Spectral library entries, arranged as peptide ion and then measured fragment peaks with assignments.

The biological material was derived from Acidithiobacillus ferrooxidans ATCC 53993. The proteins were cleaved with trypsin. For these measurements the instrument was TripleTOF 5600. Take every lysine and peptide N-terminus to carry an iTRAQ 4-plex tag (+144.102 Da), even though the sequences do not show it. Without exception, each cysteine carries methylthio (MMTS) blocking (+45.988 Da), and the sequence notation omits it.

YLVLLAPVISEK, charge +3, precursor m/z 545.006
145.109:121 tag ion;
169.133:143;
185.164:12;
197.125:84;
228.185:28;
246.195:31;
280.178:61 a1;
291.215:356 y1;
307.185:15;
308.172:270 b1;
310.215:19;
393.260:50 a2;
402.246:86 y2-H2O;
419.256:12;
420.253:187 y2;
421.255:500 b2;
430.247:12;
471.271:12;
476.278:18;
489.275:36 y3-H2O;
492.324:213 a3;
506.284:19;
507.286:615 y3;
517.268:11;
518.313:14;
519.328:37;
520.323:999 b3;
574.363:11;
602.359:39 y4-H2O;
605.411:74 a4;
620.370:419 y4;
632.406:18;
633.408:609 b4;
718.488:17;
719.439:122 y5;
746.484:245 b5;
798.477:12 y6-H2O;
816.488:92 y6;
817.519:147 b6;
887.531:13 y7
ID confidence: 0.99

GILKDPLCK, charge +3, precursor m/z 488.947
110.072:223;
120.080:148;
136.079:120;
145.111:338 tag ion;
174.138:158 a1;
175.122:139;
202.135:250;
228.185:212;
259.168:112;
274.184:145 y1-NH3;
287.223:263 a2;
291.217:546 y1;
301.200:280;
315.214:334 b2;
360.202:112;
370.248:142;
386.259:217;
388.232:281 internal KD;
416.241:122;
428.302:112 b3;
440.214:654 y2;
446.232:154;
450.267:122;
469.246:138;
485.251:191;
501.319:112 internal LKD;
504.279:114;
539.335:218;
553.304:255 y3;
557.379:180;
611.308:154;
636.338:136;
650.352:999 y4;
671.416:362;
700.491:188 b4;
713.455:167;
717.455:151;
724.385:138;
743.503:149;
815.523:990 b5
ID confidence: 0.90

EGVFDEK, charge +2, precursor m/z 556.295
145.108:159 tag ion;
216.149:48;
228.182:103;
246.159:194 a1;
274.159:154;
288.198:64;
291.216:462 y1;
330.183:46;
331.175:290 b2;
402.249:622 a3;
420.259:662 y2;
430.241:394 b3;
449.264:35;
457.242:35;
485.193:35;
510.225:45;
518.271:49;
520.266:40;
535.281:224 y3;
538.249:46;
575.299:68;
577.314:136 b4;
594.317:44;
636.337:36;
682.350:438 y4;
692.337:418 b5;
694.346:51;
697.298:41;
781.432:73 y5;
786.447:41;
821.388:83 b6;
838.459:436 y6;
931.513:35;
937.520:41;
946.495:44;
949.470:158;
967.487:581;
1020.595:37;
1093.598:90;
1111.583:999
ID confidence: 0.99